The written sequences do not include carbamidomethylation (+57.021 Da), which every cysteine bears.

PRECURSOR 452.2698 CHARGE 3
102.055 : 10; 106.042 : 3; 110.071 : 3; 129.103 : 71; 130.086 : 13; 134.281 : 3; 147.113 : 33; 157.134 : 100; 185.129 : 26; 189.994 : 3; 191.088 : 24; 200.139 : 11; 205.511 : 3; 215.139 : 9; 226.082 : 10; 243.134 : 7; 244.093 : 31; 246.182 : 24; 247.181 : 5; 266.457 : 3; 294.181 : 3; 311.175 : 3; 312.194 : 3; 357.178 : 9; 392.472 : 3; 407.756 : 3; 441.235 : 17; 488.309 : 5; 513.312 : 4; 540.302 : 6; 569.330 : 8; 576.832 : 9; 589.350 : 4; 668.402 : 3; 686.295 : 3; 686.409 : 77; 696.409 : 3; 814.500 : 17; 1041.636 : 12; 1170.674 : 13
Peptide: ALENIKPTLEVK
How sure: 99%
Alternative assignments: nothing close
Mods: none
Chemical formula: C61H107N15O19
Precursor error: +0.6 ppm
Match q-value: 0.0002
Protein: Small ribosomal subunit protein uS7 (rpsG, A0ABY3Z3I8)
Taxon: Streptomyces rimosus
Precursor neutral mass: 1353.788 Da
Peak assignments: imm(E) (102.055) | y1-H2O (129.103) | y1-NH3 (130.086) | y1 (147.113) | a2 (157.134) | b2 (185.129) | int TL (215.139) | int EN-H2O (226.082) | int LE (243.134) | int EN (244.093) | y2 (246.182) | int PTL-H2O (294.181) | int PTL (312.194) | int LEN (357.178) | y7++ (407.756) | int PTLE (441.235) | y4 (488.309) | int PTLEV (540.302) | y10-H2O++ (576.832) | y5 (589.350) | y6-H2O (668.402) | y6 (686.409) | y7 (814.500) | y9 (1041.636) | y10 (1170.674)

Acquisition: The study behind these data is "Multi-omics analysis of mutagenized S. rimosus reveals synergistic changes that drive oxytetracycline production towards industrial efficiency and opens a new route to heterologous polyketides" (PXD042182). organism=Streptomyces rimosus subsp. rimosus. Sample details: material: cells. The proteins had been digested by trypsin. Acquired on Q Exactive HF. Where isotope peaks gave a fragment's charge, it was converted to its singly charged m/z.